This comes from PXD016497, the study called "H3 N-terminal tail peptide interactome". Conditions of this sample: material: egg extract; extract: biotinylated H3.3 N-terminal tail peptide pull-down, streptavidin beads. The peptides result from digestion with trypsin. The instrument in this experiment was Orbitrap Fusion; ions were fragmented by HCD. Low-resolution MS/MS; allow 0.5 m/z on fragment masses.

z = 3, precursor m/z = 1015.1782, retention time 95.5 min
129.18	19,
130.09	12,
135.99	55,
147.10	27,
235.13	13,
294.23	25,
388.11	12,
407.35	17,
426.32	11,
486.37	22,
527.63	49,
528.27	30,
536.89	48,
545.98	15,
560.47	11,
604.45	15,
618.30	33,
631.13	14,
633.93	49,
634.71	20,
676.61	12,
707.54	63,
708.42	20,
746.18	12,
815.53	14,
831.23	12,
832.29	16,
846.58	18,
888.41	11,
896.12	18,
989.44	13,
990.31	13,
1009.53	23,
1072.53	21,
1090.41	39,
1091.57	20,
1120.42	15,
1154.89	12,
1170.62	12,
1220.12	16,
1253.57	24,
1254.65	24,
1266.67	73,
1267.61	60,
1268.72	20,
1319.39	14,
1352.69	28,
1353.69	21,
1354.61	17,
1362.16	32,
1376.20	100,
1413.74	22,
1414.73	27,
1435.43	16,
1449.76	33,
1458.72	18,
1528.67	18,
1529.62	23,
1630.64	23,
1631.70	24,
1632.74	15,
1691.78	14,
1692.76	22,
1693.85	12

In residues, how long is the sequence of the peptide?
Residue count: 25.

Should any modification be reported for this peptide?
No, none.

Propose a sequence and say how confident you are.
  RFQAQSLGTTYVYDFPEMFRQALFK, 99%

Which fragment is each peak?
147.10,y1
294.23,y2
407.35,y3
1266.67,y10
633.93,y10 2+
1413.74,y11
707.54,y11 2+
1528.67,y12
1691.78,y13
846.58,y13 2+
896.12,y14 2+
888.41,b8
989.44,b9
1090.41,b10
545.98,b10 2+
1253.57,b11
1352.69,b12
1630.64,b14
1319.39,b22 2+
1435.43,y24-H2O 2+
1072.53,b10-H2O
129.18,a1 or y1-H2O
1009.53,precursor-H2O 3+
135.99,imm. Y
1091.57,b10 isotope
1254.65,b11 isotope
1267.61,y10 isotope
1353.69,b12 isotope
1631.70,b14 isotope

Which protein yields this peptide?
acetyl-CoA carboxylase (LOC108715603, A0A1L8HZX3), residues 1674 to 1698.

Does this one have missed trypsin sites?
2 missed, following R1 and R20.